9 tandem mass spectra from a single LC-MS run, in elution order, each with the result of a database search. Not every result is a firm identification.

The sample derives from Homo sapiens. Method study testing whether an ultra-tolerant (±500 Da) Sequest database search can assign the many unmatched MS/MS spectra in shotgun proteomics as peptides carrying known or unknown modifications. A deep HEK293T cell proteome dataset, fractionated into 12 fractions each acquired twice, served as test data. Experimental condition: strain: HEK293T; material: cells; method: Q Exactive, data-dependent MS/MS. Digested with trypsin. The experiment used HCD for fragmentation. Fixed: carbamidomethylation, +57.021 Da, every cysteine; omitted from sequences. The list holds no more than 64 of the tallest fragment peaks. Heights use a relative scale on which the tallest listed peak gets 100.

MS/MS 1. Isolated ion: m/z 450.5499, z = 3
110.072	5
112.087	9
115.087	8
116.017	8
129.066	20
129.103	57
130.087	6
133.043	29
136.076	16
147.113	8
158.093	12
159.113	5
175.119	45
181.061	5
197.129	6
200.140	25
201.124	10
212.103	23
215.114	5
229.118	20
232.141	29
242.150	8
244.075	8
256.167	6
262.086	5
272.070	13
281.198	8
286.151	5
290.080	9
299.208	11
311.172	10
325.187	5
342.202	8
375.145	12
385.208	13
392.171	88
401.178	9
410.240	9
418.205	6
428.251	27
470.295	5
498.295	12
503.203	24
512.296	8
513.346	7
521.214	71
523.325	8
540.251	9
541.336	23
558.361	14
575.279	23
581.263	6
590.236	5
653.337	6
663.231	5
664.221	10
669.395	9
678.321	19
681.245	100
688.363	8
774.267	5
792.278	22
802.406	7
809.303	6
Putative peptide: AKVELQCECGR
Reliability: very strong, 98%
Formula: C53H92N18O19S2; Residues whose order the peaks leave open: A1-K2
Fragment annotation: 112.087 immonium R-NH3, 133.043 immonium C(cam), 158.093 y1-NH3, 175.119 y1, 200.140 b2, 201.124 internal VE-CO, 215.114 y2-NH3, 229.118 internal VE, 232.141 y2, 242.150 internal LQ, 262.086 internal CE-CO, 272.070 internal CE-H2O, 281.198 b3-H2O, 290.080 internal CE, 299.208 b3, 342.202 internal VEL, 375.145 y3-NH3, 392.171 y3, 410.240 b4-H2O, 428.251 b4, 470.295 internal KVEL, 503.203 y4-H2O, 521.214 y4, 523.325 b5-H2O, 541.336 b5, 663.231 y5-H2O, 664.221 y5-NH3, 669.395 b6, 681.245 y5, 792.278 y6-NH3, 809.303 y6

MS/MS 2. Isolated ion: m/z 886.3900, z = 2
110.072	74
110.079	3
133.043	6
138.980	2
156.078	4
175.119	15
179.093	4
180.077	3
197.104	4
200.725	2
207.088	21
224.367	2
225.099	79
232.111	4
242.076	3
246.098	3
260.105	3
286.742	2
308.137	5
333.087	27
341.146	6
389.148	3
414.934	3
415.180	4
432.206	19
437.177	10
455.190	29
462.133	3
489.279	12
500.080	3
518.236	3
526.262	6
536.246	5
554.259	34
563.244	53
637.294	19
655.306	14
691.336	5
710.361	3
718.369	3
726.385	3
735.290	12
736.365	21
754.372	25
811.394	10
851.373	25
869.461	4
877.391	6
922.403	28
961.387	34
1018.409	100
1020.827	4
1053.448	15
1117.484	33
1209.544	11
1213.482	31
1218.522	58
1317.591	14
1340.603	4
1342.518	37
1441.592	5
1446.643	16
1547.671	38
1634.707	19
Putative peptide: HSTEVTVGPEGDMPCR
Reliability: very strong, 99%
Formula: C71H114N22O27S2; Residues whose order the peaks leave open: P9-E10, G11-D12, P14-C15
Fragment annotation: 110.072 immonium H, 133.043 immonium C(cam), 175.119 y1, 197.104 a2, 207.088 b2-H2O, 225.099 b2, 308.137 b3-H2O, 341.146 internal GPEG, 415.180 y3-NH3, 432.206 y3, 437.177 b4-H2O, 455.190 b4, 526.262 a5, 536.246 b5-H2O, 554.259 b5, 563.244 y4, 637.294 b6-H2O, 655.306 b6, 726.385 a7, 735.290 y6, 736.365 b7-H2O, 754.372 b7, 811.394 b8, 877.391 p-H2O²⁺, 961.387 y8, 1018.409 y9, 1117.484 y10, 1209.544 b12, 1218.522 y11, 1317.591 y12, 1340.603 b13, 1446.643 y13, 1547.671 y14, 1634.707 y15

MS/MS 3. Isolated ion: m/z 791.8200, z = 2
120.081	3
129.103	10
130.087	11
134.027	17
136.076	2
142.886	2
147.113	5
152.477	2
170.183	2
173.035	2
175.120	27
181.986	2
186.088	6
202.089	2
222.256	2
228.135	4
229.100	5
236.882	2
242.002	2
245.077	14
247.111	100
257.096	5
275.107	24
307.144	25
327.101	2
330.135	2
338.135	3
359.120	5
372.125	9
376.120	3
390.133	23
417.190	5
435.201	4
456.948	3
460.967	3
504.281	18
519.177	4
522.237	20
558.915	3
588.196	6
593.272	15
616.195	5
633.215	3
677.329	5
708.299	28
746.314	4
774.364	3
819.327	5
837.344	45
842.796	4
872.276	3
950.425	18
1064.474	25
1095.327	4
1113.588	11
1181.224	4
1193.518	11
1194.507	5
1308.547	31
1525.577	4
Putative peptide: CLDEN[+0.9840]LEDASQCK
Reliability: moderate, 75%
Not ruled out: CLDENLEDASQCK as its M+1 isotope (very weak, 25%)
Fragment annotation for the first candidate: 129.103 y1-H2O, 130.087 y1-NH3, 147.113 y1, 307.144 y2, 417.190 y3-H2O, 435.201 y3, 522.237 y4, 593.272 y5, 616.195 b5-NH3, 633.215 b5, 708.299 y6, 746.314 b6, 819.327 y7-H2O, 837.344 y7, 950.425 y8, 1194.507 y10

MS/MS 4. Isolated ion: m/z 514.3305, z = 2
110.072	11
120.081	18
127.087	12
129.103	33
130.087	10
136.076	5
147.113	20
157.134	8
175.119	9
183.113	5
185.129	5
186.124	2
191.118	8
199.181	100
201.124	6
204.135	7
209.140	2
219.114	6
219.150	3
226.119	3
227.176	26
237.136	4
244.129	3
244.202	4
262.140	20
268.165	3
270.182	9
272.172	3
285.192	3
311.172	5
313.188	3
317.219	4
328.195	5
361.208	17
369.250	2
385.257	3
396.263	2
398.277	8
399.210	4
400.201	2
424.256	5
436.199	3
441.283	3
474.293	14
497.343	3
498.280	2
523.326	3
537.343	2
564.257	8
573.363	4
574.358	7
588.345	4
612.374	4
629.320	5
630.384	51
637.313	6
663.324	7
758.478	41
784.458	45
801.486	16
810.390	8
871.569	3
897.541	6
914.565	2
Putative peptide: [+43.0058]-LIKGVIVDK
Reliability: moderate, 80%
Not ruled out: LIK[+43.0058]GVIVDK (very weak, 15%)
Fragment annotation for the first candidate: 129.103 a1, 130.087 y1-NH3, 147.113 y1, 219.150 b4-H2O²⁺, 244.129 y2-H2O, 262.140 y2, 270.182 b2, 285.192 internal KGV, 361.208 y3, 369.250 internal GVIV, 398.277 b3, 474.293 y4, 537.343 b5-NH3, 573.363 y5, 612.374 y6-H2O, 630.384 y6, 758.478 y7, 871.569 y8

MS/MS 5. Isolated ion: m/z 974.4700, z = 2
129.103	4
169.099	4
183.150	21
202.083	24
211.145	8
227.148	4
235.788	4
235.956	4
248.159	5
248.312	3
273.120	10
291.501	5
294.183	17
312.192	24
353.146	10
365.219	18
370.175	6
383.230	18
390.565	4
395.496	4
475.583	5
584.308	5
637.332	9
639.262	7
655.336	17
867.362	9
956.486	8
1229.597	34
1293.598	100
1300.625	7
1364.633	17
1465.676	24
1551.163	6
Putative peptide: SNAPITAPTEVEVM[+15.9949]DETK
Reliability: very strong, 99%
Formula: C81H134N20O33S; Residues whose order the peaks leave open: S1-N2, P8-V11, E12-V13, M14-E16, T17-K18
Fragment annotation: 129.103 y1-H2O, 169.099 internal AP, 183.150 internal PI-CO, 202.083 b2, 211.145 internal PI, 248.159 y2, 273.120 b3, 294.183 internal PIT-H2O, 312.192 internal PIT, 353.146 b4-NH3, 370.175 b4, 383.230 internal APIT, 584.308 b6, 637.332 b7-H2O, 639.262 y5, 655.336 b7, 867.362 y7, 1229.597 y11-CH4SO, 1293.598 y11, 1300.625 y12-CH4SO, 1364.633 y12, 1465.676 y13

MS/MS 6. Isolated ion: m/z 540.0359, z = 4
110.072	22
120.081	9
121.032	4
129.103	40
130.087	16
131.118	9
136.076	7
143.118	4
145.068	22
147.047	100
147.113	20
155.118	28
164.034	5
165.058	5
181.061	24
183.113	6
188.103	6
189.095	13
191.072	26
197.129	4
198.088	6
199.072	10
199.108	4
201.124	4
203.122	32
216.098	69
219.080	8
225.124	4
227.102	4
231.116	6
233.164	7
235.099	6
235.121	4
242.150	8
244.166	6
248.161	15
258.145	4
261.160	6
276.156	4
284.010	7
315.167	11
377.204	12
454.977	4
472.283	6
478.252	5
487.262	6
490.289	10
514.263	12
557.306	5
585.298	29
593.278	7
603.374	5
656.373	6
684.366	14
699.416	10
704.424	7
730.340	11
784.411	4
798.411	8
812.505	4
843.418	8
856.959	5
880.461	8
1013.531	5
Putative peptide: SQVMSMARPQLSHTILTEK
Reliability: strong, 90%
Formula: C91H157N27O29S2; Residues whose order the peaks leave open: S1-Q2, M4-H13
Fragment annotation: 110.072 immonium H, 129.103 y1-H2O, 130.087 y1-NH3, 147.113 y1, 188.103 a2, 198.088 b2-H2O, 199.072 b2-NH3, 216.098 b2, 258.145 y2-H2O, 276.156 y2, 315.167 b3, 377.204 y3, 472.283 y4-H2O, 490.289 y4, 603.374 y5, 704.424 y6

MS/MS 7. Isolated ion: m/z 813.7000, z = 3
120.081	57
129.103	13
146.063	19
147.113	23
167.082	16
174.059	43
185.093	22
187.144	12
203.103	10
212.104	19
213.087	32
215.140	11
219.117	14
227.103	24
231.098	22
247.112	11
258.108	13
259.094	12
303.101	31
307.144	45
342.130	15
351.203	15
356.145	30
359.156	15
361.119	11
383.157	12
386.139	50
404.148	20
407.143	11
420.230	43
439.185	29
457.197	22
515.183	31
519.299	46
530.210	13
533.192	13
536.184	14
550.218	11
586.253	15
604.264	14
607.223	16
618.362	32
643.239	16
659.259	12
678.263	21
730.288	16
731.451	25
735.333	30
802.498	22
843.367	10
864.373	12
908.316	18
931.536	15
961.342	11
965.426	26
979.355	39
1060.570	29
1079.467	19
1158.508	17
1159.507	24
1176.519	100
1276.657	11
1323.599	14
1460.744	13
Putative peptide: M[+15.9949]VCEAADDAPSSEEEAIVVLCK
Reliability: very strong, 99%
Formula: C99H163N25O40S3; Residues whose order the peaks leave open: M1-V2, P10-S11, S12-E13
Fragment annotation: 129.103 y1-H2O, 147.113 y1, 219.117 a2, 247.112 b2, 258.108 internal AAD, 307.144 y2, 361.119 internal CEA, 407.143 b3, 420.230 y3, 519.299 y4, 530.210 internal PSSEE, 536.184 b4, 607.223 b5, 618.362 y5, 659.259 internal PSSEEE, 678.263 b6, 731.451 y6, 802.498 y7, 908.316 b8, 931.536 y8, 961.342 b9-H2O, 979.355 b9, 1060.570 y9, 1276.657 y11, 1460.744 y13

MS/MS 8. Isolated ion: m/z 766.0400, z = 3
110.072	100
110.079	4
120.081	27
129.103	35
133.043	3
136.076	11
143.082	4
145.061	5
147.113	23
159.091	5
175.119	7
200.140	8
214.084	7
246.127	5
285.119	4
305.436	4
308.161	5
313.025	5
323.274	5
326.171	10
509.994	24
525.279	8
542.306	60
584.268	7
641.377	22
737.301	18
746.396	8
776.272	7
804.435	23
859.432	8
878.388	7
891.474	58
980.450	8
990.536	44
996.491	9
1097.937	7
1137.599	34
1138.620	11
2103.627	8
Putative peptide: [+43.0058]-TSAKEEDAFHFVSYVPVNGR
Reliability: strong, 90%
Formula: C102H150N28O33; Residues whose order the peaks leave open: S2-H10, P16-G19
Fragment annotation: 110.072 immonium H, 120.081 immonium F, 136.076 immonium Y, 145.061 b1, 175.119 y1, 200.140 internal AK, 214.084 b2-H2O, 285.119 b3-H2O, 525.279 y5-NH3, 542.306 y5, 641.377 y6, 804.435 y7, 891.474 y8, 990.536 y9, 1137.599 y10

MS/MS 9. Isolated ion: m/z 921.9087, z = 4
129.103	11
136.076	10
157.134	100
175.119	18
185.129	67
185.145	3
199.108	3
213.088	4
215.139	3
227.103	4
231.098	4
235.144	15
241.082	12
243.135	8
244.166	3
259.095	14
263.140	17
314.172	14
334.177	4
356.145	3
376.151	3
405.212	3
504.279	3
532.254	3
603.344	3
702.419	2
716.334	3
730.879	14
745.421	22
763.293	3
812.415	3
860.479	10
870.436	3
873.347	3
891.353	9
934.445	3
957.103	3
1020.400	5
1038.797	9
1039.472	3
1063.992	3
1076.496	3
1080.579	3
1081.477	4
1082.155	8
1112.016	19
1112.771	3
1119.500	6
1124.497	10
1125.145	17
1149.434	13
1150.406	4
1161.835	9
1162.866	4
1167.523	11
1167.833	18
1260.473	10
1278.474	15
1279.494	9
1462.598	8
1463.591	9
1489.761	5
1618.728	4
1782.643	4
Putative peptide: ALEEEEDDRPYDPEEEYDPERAFDTQLVER
Reliability: strong, 90%
Formula: C157H230N40O63; Residues whose order the peaks leave open: A1-L2, E5-D7, D8-D12, P13-E15, E16-D18, P19-D24, T25-E29
Fragment annotation: 136.076 immonium Y, 157.134 a2, 175.119 y1, 185.129 b2, 199.108 internal PE-CO, 213.088 internal DP, 215.139 internal LE-CO, 227.103 internal PE, 231.098 internal EE-CO, 241.082 internal EE-H2O, 243.135 internal LE, 259.095 internal EE, 314.172 b3, 356.145 internal PEE, 376.151 internal PYD, 532.254 internal DRPY, 716.334 internal PERAFD, 730.879 y12²⁺, 745.421 y6, 934.445 y15²⁺, 957.103 y23³⁺, 1081.477 y26³⁺, 1112.016 y18²⁺, 1124.497 y27³⁺, 1462.598 b12, 1463.591 b12 M+1